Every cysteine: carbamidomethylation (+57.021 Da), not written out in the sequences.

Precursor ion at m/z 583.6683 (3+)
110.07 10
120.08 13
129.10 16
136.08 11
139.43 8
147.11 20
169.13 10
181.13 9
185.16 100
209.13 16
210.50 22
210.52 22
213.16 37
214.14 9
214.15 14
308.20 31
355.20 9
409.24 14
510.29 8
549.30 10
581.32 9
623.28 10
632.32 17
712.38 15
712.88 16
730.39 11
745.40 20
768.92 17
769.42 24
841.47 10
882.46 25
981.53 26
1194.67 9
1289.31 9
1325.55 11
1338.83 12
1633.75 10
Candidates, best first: {"VILGASNLVHLEENLK": "fairly confident"}
Mods: none
Molecular formula: C78H133N21O24
Precursor error: -0.1 ppm
Intensity explained: 54%
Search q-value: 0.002
Residues whose order the peaks leave open: V1-I2, G4-L8, E12-L15
Explained peaks:
110.07,imm(H)
129.10,y1-H2O
147.11,y1
185.16,a2
213.16,b2
632.32,y5
712.38,y13 2+
712.88,y13 2+ isotope
745.40,y6
768.92,y14 2+
769.42,y14 2+ isotope
882.46,y7
981.53,y8

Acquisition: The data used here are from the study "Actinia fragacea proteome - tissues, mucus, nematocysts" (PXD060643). Organism(s): Actinia fragacea. The enzyme used for digestion was trypsin. The measurements were made on Q Exactive HF.